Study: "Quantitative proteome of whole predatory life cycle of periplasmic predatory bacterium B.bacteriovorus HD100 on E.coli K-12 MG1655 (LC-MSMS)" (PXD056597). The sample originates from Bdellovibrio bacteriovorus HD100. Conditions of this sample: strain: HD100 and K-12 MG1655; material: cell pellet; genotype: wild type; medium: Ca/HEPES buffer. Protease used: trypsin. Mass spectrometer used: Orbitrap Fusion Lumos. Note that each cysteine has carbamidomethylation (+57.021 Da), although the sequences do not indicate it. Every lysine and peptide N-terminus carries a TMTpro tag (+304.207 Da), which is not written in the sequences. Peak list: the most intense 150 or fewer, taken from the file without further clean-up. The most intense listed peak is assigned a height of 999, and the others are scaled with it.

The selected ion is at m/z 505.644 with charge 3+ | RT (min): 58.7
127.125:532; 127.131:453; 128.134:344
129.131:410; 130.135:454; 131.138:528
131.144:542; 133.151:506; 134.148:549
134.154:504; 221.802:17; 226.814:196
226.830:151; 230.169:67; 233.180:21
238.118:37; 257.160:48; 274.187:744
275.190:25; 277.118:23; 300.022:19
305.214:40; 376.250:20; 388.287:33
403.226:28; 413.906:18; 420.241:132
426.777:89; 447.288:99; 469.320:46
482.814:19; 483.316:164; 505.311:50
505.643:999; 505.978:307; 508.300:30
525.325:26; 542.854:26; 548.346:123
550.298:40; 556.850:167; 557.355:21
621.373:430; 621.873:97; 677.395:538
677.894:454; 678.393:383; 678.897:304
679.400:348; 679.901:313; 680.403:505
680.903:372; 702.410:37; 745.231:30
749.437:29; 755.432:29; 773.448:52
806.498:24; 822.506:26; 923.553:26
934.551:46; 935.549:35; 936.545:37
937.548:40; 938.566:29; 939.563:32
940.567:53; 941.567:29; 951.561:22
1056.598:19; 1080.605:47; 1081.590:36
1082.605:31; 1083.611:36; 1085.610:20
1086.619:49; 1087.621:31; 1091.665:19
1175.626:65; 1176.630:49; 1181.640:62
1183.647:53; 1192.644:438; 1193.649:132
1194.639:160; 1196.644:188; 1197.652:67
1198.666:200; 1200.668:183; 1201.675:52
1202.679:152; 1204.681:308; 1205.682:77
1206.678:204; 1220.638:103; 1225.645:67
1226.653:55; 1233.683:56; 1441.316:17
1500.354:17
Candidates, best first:
1. DKIFEVR [near certain]
Modified residues: only the fixed ones
Monoisotopic mass: 1513.9114 Da
Matched intensity: 52%
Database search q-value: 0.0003
Protein: Putative sporulation protein R (Bd0231, Q6MR68)
Residues: 357-363
Protein's organism: Bdellovibrio bacteriovorus
Precursor neutral mass: 1513.910 Da
Residues whose order the peaks leave open: V6-R7
Fragment assignments: 274.19 = y(2) | 403.23 = y(3) | 550.30 = y(4) | 548.35 = y(6)^2+ | 420.24 = b(1) | 426.78 = b(2)^2+ | 483.32 = b(3)^2+ | 556.85 = b(4)^2+ | 621.37 = b(5)^2+ | 257.16 = y(2)-17 | 505.64 = parent^3+ | 822.51 = internal KIFE | 305.21 = cleaved tag | 127.13 = tag reporter | 127.13 = tag reporter | 128.13 = tag reporter | 129.13 = tag reporter | 130.14 = tag reporter | 131.14 = tag reporter | 131.14 = tag reporter | 133.15 = tag reporter | 134.15 = tag reporter | 134.15 = tag reporter | 275.19 = y(2) isotope | 505.98 = parent^3+ isotope | 557.36 = b(4)^2+ isotope | 621.87 = b(5)^2+ isotope